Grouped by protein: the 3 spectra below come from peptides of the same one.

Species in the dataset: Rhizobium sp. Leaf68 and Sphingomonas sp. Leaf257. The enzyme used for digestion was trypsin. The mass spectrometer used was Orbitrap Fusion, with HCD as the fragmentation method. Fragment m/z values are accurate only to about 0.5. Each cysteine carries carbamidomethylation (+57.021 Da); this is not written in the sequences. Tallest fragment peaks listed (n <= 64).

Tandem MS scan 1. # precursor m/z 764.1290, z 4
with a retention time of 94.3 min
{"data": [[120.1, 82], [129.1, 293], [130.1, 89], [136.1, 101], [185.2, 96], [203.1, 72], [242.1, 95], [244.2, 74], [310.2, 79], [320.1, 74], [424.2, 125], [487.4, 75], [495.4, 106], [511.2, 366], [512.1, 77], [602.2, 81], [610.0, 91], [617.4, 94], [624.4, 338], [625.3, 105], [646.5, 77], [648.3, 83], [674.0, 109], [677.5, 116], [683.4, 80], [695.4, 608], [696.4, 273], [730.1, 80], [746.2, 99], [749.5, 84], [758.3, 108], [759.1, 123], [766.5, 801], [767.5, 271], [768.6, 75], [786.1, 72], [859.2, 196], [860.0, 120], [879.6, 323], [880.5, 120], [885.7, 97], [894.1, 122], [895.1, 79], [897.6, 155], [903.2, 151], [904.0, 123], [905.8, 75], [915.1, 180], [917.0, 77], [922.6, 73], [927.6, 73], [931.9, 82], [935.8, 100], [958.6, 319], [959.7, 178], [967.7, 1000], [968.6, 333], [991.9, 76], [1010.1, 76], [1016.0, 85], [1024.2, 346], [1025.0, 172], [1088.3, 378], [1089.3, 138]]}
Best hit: AMKPM(ox)SIVCNIGHFDSEIQIAALSNYK
Probability: 0.90
Lower-ranked matches: AM(ox)KPMSIVCNIGHFDSEIQIAALSNYK (0.10)
The peaks do not settle the modification site.
Ion assignments, assuming the first:
- 120.1: imm F
- 129.1: y1-H2O
- 136.1: imm Y
- 185.2: b2-H2O
- 203.1: b2
- 310.2: y2
- 424.2: y3
- 511.2: y4
- 512.1: y4 isotope
- 624.4: y5
- 625.3: y5 isotope
- 695.4: y6
- 696.4: y6 isotope
- 749.5: y7-NH3
- 766.5: y7
- 767.5: y7 isotope
- 879.6: y8
- 880.5: y8 isotope
- 894.1: b16-H2O++
- 903.2: b16++
- 958.6: b17-H2O++
- 967.7: b17++
- 1024.2: b18++
- 1088.3: b19++

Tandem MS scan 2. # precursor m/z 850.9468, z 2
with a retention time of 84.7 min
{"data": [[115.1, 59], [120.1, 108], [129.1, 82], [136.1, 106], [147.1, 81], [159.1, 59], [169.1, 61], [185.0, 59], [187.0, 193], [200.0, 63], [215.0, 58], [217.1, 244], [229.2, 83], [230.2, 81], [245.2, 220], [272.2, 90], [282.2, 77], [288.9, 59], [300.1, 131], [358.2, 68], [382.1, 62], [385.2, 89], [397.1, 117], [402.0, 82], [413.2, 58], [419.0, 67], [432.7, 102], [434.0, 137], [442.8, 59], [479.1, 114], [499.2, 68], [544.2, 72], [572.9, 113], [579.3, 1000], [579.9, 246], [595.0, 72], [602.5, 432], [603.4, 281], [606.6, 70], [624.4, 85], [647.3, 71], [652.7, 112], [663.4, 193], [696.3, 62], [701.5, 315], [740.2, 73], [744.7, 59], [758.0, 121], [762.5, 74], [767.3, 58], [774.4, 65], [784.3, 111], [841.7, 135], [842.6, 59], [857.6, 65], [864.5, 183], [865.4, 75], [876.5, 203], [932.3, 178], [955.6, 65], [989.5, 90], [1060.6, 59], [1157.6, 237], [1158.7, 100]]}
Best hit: GELPFPAINVNDSVTK
Probability: 0.99
Ion assignments:
- 120.1: imm F
- 129.1: y1-H2O
- 147.1: y1
- 159.1: a2
- 169.1: b2-H2O
- 187.0: b2
- 272.2: a3
- 282.2: b3-H2O
- 300.1: b3
- 397.1: b4
- 544.2: b5
- 579.3: y11++
- 652.7: y12++
- 663.4: y6
- 701.5: y13++
- 758.0: y14++
- 762.5: y7
- 841.7: precursor-H2O++
- 876.5: y8
- 989.5: y9
- 1060.6: y10
- 1157.6: y11
- 1158.7: y11 isotope

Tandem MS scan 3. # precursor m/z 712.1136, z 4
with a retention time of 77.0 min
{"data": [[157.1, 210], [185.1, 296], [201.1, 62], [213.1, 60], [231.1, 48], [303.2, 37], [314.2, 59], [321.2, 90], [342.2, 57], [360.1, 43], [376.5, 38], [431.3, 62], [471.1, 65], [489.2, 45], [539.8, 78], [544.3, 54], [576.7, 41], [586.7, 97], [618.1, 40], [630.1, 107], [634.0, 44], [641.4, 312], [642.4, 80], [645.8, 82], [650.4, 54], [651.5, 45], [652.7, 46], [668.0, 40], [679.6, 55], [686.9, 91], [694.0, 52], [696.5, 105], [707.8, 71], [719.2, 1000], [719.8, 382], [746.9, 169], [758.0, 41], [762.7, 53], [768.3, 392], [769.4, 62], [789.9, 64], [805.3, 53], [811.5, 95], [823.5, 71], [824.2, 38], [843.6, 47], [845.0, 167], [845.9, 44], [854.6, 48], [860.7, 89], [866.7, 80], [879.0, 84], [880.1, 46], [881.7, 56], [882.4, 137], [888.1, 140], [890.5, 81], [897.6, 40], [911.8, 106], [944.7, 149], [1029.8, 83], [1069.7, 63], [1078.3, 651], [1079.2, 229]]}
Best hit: IAETEM(ox)PGLMALRDEFGAQQPLKGAR
Probability: 0.98
Ion assignments:
- 157.1: a2 or y1-H2O
- 185.1: b2
- 303.2: y3
- 314.2: b3
- 321.2: y6++
- 431.3: y4
- 586.7: y16+++ or y11++
- 630.1: y17+++
- 641.4: y6
- 642.4: y6 isotope
- 686.9: y19+++
- 719.2: y20+++
- 768.3: y21+++
- 811.5: y22+++
- 843.6: y15++
- 845.0: y23+++
- 879.0: y16++
- 888.1: y24+++
- 897.6: y8
- 911.8: y25+++
- 944.7: y17++
- 1029.8: y19++
- 1078.3: y20++

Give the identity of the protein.
Adenosylhomocysteinase (ahcY, A0ABU5LNU6, Sphingomonas sanguinis).

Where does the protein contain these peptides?
IAETEMPGLMALRDEFGAQQPLKGAR (28-53), GELPFPAINVNDSVTK (213-228), AMKPMSIVCNIGHFDSEIQIAALSNYK (331-357).

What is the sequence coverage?
15% of the protein: 69 of 472 residues.